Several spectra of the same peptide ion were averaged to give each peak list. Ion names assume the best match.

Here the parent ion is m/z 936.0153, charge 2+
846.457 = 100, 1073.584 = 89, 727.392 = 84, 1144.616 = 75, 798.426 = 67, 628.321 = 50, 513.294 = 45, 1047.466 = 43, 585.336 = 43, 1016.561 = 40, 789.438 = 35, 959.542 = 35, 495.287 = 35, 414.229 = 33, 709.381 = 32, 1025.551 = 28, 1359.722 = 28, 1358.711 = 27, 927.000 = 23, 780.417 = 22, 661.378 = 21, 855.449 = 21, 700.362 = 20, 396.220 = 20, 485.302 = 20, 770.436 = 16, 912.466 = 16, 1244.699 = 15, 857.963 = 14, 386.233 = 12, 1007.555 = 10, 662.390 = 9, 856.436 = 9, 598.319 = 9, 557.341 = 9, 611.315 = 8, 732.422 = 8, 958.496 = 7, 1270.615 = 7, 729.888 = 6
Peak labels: 386.23 [a5], 396.22 [b5-H2O], 414.23 [b5], 485.30 [a6], 495.29 [b6-H2O], 513.29 [b6], 628.32 [b7], 661.38 [y6], 662.39 [y6 M+1], 709.38 [b8-H2O], 727.39 [b8], 732.42 [y7], 770.44 [a9], 780.42 [b9-H2O], 789.44 [y8], 798.43 [b9], 846.46 [y9], 855.45 [b10], 857.96 [y19^2], 912.47 [b11], 927.00 [p-H2O^2], 959.54 [y10], 1016.56 [y11], 1025.55 [b12], 1073.58 [y12], 1144.62 [y13], 1358.71 [y15], 1359.72 [y15 M+1]
Ranking:
  GVGSLVDVAGGLGGATQTIAK	high, 99%
PTMs: none
Chemical formula: C80H139N23O28
Bond coverage: 12 of 20

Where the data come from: Sample species: Zea mays. Ions fragmented via CID.